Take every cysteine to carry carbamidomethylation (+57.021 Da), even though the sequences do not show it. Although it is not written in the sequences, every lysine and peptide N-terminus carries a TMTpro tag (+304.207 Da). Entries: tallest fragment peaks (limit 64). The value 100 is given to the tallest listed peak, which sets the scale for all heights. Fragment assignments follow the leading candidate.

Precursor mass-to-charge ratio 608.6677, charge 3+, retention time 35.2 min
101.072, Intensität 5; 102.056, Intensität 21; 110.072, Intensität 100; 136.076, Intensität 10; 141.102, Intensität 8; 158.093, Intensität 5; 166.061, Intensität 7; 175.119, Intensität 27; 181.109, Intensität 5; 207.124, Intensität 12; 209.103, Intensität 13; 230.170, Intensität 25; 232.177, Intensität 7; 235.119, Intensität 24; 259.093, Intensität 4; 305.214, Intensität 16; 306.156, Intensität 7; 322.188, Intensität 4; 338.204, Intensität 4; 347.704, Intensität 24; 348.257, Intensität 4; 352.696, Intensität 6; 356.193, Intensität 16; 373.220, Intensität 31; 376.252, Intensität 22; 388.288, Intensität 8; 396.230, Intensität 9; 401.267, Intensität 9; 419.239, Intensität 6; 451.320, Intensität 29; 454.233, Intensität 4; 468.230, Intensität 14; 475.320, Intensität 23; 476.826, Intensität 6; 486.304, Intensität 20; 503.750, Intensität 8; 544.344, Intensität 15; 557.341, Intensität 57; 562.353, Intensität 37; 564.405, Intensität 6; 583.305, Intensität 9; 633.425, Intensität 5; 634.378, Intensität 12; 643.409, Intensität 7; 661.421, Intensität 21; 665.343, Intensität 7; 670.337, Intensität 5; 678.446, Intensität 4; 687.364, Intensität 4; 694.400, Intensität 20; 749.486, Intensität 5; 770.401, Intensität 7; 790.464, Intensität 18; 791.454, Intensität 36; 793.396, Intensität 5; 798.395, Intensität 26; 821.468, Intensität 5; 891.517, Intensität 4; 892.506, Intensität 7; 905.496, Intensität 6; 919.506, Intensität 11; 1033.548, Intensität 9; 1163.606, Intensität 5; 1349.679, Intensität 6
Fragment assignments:
imm(E): 102.06
imm(H): 110.07
y1-NH3: 158.09
y1: 175.12
int HA-CO: 181.11
int PH-CO: 207.12
int HA: 209.10
int PH: 235.12
int EE: 259.09
whole tag: 305.21
int PHA: 306.16
int HAI: 322.19
y6++: 347.70
a1: 348.26
y3-NH3: 356.19
y3: 373.22
b1: 376.25
y7++: 396.23
int PHAI: 419.24
b2: 475.32
y4: 486.30
b3-H2O: 544.34
y5: 557.34
b3: 562.35
a4: 633.43
b4-H2O: 643.41
b4: 661.42
y6: 694.40
b5: 790.46
y7: 791.45
a6: 891.52
y8: 905.50
b6: 919.51
b7: 1033.55
y12: 1349.68
Match: AVSVEENPHAIPTR (near certain, 99%)
Modifications: only the fixed ones; Molecular formula: C73[13C]7H131N21[15N]2O25; Matched intensity: 71%; Cleavages seen: 12 of 13; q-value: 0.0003; Measured neutral mass: 1822.981 Da; Residues the ladder does not order: P12-T13

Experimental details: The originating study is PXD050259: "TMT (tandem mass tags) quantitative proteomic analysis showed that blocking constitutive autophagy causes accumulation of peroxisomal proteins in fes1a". The sample analysed here came from Arabidopsis thaliana. Digestion of the proteins employed trypsin. The fragmentation method was HCD, and the measurements were made on Q Exactive HF.